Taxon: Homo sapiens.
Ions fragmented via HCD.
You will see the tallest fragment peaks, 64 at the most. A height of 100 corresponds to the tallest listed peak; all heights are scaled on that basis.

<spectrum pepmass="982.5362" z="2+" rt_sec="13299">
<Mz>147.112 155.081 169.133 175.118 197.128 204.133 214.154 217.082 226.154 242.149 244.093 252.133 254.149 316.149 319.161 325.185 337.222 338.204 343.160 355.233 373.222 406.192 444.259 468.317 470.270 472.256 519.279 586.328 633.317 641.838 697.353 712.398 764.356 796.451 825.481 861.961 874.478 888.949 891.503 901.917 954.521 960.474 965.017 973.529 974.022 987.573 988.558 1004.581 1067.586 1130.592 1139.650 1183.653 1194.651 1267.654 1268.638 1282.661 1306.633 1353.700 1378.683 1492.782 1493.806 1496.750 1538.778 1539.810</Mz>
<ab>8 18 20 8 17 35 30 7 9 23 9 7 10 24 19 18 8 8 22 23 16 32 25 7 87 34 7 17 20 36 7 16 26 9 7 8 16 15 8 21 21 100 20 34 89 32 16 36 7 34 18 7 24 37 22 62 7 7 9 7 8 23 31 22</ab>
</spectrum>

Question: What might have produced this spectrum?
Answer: QILLTQHGIPVMNLSDGK
ID confidence: very high, 99%
Close rivals: n/a

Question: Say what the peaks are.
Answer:
| m/z | ion |
|---|---|
| 147.112 | y1 |
| 169.133 | internal-PV-CO |
| 197.128 | internal-PV |
| 204.133 | y2 |
| 214.154 | a2 |
| 242.149 | b2 |
| 316.149 | internal-LSD |
| 319.161 | y3 |
| 337.222 | b3-H2O |
| 338.204 | b3-NH3 |
| 355.233 | b3 |
| 406.192 | y4 |
| 468.317 | b4 |
| 519.279 | y5 |
| 633.317 | y6 |
| 764.356 | y7 |
| 861.961 | y16^2 |
| 874.478 | b8-NH3 |
| 891.503 | b8 |
| 960.474 | y9 |
| 973.529 | precursor-H2O^2 |
| 974.022 | precursor-NH3^2 |
| 1004.581 | b9 |
| 1130.592 | y11 |
| 1267.654 | y12 |
| 1378.683 | y13-NH3 |
| 1496.750 | y14 |

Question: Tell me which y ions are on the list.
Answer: y1, y2, y3, y4, y5, y6, y7, y9, y11, y12, y14 and y16.

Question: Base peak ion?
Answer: m/z 960.474 represents y9, namely the last 9 residues (PVMNLSDGK), charge 1+.

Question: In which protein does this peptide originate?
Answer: Protein HIRA (HIRA, P54198), residues 826 to 843.